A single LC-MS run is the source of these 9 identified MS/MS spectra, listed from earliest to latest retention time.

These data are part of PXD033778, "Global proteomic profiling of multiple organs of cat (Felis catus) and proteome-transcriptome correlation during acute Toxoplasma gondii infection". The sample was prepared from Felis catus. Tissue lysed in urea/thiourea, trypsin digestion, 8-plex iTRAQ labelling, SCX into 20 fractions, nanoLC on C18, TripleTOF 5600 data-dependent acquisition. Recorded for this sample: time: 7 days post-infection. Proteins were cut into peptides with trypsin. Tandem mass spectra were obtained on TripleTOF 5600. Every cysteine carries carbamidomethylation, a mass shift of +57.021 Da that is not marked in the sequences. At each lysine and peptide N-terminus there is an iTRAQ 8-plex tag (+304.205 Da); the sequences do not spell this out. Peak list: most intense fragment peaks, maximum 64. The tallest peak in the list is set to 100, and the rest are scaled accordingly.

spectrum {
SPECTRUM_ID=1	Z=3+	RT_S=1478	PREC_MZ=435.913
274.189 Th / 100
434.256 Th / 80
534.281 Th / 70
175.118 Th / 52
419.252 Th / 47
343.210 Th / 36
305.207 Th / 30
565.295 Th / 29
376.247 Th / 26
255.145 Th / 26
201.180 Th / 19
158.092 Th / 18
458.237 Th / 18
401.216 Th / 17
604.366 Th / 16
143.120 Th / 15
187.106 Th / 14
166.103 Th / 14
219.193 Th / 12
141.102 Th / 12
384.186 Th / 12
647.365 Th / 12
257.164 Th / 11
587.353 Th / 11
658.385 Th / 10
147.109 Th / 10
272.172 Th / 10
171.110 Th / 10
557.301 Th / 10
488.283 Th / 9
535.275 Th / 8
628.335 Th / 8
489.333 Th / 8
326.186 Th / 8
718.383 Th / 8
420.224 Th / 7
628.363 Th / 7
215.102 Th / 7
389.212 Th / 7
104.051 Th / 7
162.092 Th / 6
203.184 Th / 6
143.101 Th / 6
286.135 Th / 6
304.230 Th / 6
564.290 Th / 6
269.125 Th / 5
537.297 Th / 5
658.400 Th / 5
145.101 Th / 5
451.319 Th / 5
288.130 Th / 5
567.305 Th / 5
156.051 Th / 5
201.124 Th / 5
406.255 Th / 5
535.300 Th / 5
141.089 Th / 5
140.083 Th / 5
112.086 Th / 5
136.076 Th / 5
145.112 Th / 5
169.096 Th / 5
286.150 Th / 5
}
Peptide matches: {"EMLAVDAPR": 0.90}
Protein: Insulin degrading enzyme (IDE, A0ABI7XGX2)
Interpreted peaks: b1 = 434.256; y1 = 175.118; y3 = 343.210; b2 = 565.295; y2-NH3 = 255.145; y1-NH3 = 158.092; y4 = 458.237; y2 = 272.172; y5 = 557.301; y6 = 628.335; y3-NH3 = 326.186; imm(M) = 104.051; a2 = 537.297; a1 = 406.255; imm(R-NH3) = 112.086
Another precursor seems to contribute: NDLAVVDVR (3+, m/z 435.59): y2 = 274.189; y3 = 389.212; y4 = 488.283; b2 = 534.281; y5 = 587.353; b3 = 647.365; y6 = 658.385

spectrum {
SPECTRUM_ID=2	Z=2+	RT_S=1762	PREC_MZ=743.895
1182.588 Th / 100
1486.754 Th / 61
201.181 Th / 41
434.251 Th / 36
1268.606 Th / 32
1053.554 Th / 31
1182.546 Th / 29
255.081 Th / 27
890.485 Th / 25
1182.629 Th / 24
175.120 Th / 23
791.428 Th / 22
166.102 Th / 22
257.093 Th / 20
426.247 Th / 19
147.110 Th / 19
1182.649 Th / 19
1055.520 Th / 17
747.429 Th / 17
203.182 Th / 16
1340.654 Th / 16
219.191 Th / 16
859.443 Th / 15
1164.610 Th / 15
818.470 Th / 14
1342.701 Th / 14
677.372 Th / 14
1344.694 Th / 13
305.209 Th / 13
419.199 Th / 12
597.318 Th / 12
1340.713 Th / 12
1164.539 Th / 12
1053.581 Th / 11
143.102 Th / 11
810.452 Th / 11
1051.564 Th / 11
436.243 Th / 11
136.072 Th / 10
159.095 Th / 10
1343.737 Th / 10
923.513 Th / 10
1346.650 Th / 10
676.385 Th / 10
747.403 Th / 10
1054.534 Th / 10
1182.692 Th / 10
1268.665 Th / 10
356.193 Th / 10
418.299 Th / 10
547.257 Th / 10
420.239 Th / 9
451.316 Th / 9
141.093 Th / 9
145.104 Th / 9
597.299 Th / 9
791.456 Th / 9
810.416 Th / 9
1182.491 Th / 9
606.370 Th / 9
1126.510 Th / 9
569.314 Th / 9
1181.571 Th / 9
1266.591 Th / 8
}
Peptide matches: {"EYVNIQNFR": 0.90}
Protein: phosphoinositide 5-phosphatase (OCRL, A0ABI7W431)
Interpreted peaks: b1 = 434.251; y8 = 1053.554; y7 = 890.485; y1 = 175.120; y6 = 791.428; y5 = 677.372; y3-NH3 = 419.199; b2 = 597.318; b6 = 1051.564; b5 = 923.513; internal NIQ = 356.193; y4-NH3 = 547.257; b4 = 810.416; a2 = 569.314

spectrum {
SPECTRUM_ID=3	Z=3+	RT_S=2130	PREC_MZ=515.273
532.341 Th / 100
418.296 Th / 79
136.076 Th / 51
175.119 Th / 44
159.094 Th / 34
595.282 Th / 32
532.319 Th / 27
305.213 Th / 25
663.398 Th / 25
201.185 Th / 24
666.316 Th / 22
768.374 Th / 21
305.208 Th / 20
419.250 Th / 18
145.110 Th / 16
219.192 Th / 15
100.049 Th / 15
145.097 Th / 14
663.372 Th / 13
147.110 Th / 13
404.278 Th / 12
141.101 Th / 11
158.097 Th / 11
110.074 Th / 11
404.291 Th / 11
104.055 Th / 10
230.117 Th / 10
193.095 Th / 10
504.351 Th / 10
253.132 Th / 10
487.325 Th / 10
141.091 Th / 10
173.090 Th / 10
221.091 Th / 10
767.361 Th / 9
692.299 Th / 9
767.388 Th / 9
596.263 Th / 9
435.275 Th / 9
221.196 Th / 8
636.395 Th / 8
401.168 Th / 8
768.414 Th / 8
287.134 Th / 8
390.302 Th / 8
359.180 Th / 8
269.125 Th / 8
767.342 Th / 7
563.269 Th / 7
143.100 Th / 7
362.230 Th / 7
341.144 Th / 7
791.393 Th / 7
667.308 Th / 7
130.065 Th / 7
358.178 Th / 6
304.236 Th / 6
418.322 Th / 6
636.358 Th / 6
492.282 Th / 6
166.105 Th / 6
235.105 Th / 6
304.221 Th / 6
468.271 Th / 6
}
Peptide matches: {"VYWVEESTAR": 0.90}
Protein: 1-phosphatidylinositol 4-kinase (PI4KA, A0ABI8ADM1)
Interpreted peaks: imm(Y) = 136.076; y1 = 175.119; imm(W) = 159.094; intact tag = 305.213; b1 = 404.278; y5 = 563.269; y7 = 791.393

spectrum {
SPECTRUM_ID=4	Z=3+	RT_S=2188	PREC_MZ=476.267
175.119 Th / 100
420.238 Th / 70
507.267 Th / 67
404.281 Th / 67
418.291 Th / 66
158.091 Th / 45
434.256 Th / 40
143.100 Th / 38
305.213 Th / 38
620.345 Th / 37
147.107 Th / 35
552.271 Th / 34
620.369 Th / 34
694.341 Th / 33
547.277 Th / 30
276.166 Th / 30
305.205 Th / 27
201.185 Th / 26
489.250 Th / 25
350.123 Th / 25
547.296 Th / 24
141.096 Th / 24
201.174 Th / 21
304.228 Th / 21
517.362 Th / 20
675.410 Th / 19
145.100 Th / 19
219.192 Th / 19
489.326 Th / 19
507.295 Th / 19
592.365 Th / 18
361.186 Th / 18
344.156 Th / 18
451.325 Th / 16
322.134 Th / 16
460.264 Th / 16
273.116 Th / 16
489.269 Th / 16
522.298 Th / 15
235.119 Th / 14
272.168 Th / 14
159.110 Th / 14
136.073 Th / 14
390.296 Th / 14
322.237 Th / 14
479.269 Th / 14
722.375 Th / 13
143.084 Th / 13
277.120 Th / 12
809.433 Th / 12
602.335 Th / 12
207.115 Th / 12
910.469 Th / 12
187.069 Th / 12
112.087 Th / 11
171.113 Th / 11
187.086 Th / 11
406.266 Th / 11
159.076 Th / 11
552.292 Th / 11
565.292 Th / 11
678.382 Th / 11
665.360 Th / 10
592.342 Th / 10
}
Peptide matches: {"DSLLFSVADR": 0.99}
Protein: Microtubule actin crosslinking factor 1 (MACF1, A0ABI8AGN4)
Interpreted peaks: y1 = 175.119; b1 = 420.238; b2 = 507.267; y1-NH3 = 158.091; b3 = 620.345; y6 = 694.341; y5 = 547.277; a3 = 592.365; y3 = 361.186; y3-NH3 = 344.156; y2-NH3 = 273.116; b2-H2O = 489.269; a2 = 479.269; b3-H2O = 602.335; imm(R-NH3) = 112.087

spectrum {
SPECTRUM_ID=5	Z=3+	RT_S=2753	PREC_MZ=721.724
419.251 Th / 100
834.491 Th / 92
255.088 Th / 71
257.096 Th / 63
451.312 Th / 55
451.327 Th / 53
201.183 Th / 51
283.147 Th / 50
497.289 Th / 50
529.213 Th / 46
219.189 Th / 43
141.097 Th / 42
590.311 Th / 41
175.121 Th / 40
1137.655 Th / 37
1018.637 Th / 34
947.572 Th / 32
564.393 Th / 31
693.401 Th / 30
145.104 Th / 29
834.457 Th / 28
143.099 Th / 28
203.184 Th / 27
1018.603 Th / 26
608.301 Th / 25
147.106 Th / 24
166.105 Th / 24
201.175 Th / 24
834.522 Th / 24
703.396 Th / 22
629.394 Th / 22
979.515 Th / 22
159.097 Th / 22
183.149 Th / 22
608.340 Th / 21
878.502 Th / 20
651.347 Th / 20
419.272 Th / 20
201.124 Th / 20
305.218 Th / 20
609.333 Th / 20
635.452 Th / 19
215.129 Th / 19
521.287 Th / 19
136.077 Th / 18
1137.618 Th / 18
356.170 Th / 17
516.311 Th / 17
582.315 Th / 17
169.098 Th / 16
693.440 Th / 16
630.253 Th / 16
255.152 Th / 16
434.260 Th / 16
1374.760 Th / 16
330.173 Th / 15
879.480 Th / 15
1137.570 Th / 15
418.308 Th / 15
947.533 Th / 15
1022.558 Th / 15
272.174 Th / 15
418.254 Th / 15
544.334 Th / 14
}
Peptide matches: {"NPLCPLGQTVQSELFR": 0.90}
Protein: Trafficking protein particle complex subunit (TRAPPC1, A0ABI8AIH3)
Interpreted peaks: b1 = 419.251; y1 = 175.121; b3 = 629.394; y8 = 979.515; y5 = 651.347; b2 = 516.311; y12 = 1374.760

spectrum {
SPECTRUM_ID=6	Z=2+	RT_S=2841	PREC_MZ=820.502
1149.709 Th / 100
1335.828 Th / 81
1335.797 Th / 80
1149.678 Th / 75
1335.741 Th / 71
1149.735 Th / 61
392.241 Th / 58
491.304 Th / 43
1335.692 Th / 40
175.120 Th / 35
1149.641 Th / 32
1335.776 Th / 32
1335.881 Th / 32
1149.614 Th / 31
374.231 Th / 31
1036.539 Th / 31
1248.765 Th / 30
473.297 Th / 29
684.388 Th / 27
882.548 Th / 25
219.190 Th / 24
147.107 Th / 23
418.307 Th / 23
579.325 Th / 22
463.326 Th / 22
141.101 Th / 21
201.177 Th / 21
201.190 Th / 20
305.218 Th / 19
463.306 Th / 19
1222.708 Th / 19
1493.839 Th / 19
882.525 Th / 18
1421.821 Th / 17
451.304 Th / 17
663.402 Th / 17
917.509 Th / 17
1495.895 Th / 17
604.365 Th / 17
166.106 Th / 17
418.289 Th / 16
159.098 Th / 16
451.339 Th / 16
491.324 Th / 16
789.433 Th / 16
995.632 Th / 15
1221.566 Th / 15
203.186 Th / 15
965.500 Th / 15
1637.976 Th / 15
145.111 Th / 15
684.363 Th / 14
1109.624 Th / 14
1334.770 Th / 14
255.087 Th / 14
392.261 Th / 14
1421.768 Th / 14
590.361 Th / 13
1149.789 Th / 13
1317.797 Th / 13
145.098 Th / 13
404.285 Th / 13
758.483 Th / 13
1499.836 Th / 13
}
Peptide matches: {"SVPGLPLLLAAER": 0.90}
Protein: Tripartite motif containing 46 (TRIM46, A0ABI7X0F5)
Interpreted peaks: y11 = 1149.709; b1 = 392.241; b2 = 491.304; y1 = 175.120; y12 = 1248.765; b2-H2O = 473.297; y8 = 882.548; a2 = 463.326; y9 = 995.632; b5 = 758.483

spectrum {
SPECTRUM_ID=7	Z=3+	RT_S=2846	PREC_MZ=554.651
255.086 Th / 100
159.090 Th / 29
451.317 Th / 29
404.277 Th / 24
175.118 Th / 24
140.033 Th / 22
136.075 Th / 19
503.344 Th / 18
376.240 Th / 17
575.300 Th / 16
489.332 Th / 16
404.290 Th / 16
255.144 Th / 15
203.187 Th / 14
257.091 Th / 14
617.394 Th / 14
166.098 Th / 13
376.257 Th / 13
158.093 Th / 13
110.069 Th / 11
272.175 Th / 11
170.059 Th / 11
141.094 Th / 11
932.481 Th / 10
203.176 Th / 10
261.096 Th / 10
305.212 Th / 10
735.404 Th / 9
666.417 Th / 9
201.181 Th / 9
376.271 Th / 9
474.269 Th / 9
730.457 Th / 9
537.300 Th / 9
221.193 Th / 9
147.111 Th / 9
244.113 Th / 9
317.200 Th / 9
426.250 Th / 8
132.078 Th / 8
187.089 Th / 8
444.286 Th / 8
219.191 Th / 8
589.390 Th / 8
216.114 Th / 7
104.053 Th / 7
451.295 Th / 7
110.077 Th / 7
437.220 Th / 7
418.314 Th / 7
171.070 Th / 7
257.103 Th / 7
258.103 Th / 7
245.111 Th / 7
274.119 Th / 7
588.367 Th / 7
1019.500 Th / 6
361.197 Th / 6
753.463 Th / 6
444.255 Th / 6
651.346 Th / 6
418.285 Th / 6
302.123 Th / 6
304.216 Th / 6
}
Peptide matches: {"ALQISEEILGER": 0.90}
Protein: Tetratricopeptide repeat domain 19 (TTC19, A0ABI7ZL88)
Interpreted peaks: y1 = 175.118; b2 = 489.332; b3 = 617.394; y1-NH3 = 158.093; y8 = 932.481; intact tag = 305.212; y4 = 474.269; a3 = 589.390

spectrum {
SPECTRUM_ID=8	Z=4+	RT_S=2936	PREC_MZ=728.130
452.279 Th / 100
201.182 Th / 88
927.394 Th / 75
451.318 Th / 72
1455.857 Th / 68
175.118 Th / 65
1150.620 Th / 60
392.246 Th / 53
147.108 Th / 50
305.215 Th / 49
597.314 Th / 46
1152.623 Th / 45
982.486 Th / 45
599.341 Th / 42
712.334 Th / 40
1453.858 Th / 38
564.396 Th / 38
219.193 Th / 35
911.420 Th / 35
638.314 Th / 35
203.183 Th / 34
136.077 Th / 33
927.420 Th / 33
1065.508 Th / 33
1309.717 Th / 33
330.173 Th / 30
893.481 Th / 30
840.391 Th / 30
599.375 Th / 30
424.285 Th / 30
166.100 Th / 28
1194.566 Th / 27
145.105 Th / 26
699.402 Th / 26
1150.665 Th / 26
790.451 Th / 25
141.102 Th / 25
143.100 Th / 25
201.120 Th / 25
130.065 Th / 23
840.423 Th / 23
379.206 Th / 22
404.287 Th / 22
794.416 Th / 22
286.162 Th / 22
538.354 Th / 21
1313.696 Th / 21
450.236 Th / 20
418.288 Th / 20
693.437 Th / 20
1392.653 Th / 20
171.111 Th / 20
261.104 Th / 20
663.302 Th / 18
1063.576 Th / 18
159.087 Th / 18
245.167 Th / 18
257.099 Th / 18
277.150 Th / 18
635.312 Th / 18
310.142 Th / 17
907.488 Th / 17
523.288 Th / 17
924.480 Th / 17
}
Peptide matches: {"SMDSSDLSDGAVTLQEYLELK": 0.90}
Protein: Arf-GAP domain-containing protein (GIT1, A0ABI8ABX5)
Interpreted peaks: b6 = 927.394; y1 = 451.318; b1 = 392.246; intact tag = 305.215; y2 = 564.396; b3 = 638.314; imm(Y) = 136.077; y3 = 693.437; b2 = 523.288

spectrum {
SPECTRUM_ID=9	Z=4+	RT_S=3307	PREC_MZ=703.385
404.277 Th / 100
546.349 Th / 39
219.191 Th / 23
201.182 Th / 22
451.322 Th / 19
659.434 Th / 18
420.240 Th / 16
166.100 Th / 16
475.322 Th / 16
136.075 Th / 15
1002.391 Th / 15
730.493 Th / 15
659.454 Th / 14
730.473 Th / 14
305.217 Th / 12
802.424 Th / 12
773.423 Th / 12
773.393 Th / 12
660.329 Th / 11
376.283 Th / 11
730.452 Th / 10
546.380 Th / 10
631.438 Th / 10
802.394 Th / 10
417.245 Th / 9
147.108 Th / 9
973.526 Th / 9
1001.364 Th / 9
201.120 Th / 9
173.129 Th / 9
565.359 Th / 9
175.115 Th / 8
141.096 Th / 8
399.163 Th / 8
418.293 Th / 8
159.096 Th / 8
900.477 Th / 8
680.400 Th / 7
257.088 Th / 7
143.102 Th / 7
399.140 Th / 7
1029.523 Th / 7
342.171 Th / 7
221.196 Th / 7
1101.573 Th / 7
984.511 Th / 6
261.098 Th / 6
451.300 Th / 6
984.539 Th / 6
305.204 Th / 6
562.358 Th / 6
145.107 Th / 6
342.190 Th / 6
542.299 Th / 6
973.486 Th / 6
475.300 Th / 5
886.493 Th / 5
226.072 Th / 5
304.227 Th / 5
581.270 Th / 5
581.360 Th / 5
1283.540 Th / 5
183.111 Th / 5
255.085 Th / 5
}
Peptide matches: {"VPEGDVTVILNNLLEGYDNK": 0.90}
Protein: Gamma-aminobutyric acid receptor subunit gamma-2 (GABRG2, A0ABI7WVZ0)
Interpreted peaks: b1 = 404.277; y1 = 451.322; imm(Y) = 136.075; b5 = 802.424; a1 = 376.283; y2 = 565.359; y5 = 900.477; y3 = 680.400; y6 = 1029.523; b7-H2O = 984.539